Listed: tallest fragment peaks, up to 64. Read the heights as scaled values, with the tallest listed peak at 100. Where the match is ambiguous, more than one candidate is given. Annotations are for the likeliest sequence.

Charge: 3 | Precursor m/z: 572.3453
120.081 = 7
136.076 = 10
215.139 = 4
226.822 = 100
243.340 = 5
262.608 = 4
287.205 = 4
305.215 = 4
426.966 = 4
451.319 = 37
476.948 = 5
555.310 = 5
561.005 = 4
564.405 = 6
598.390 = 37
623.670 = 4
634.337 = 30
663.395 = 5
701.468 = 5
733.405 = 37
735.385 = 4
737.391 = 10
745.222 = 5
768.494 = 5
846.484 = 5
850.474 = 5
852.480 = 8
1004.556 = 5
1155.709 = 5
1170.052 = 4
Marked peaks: y1 at 451.32; y2 at 598.39; y4 at 768.49; b3 at 634.34; b4 at 733.41; b5 at 846.48; b7 at 1004.56; internal IT at 215.14; imm(F) at 120.08; cleaved tag at 305.22
Shortlist:
1. [TMTpro]-EAEVITGIFK[TMTpro] | 99%
Formula: C67[13C]14H133N13[15N]4O22; Theoretical neutral mass: 1714.0162 Da; Bond coverage: 7 of 9; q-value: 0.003; Observed mass: 1714.014 Da

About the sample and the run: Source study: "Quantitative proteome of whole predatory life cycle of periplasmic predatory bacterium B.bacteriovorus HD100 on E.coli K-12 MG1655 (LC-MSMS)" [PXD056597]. Organism(s): Bdellovibrio bacteriovorus HD100. Conditions of this sample: strain: HD100 and K-12 MG1655; material: cell pellet; genotype: wild type; medium: Ca/HEPES buffer. Protein cleavage by trypsin. Measured on Orbitrap Fusion Lumos.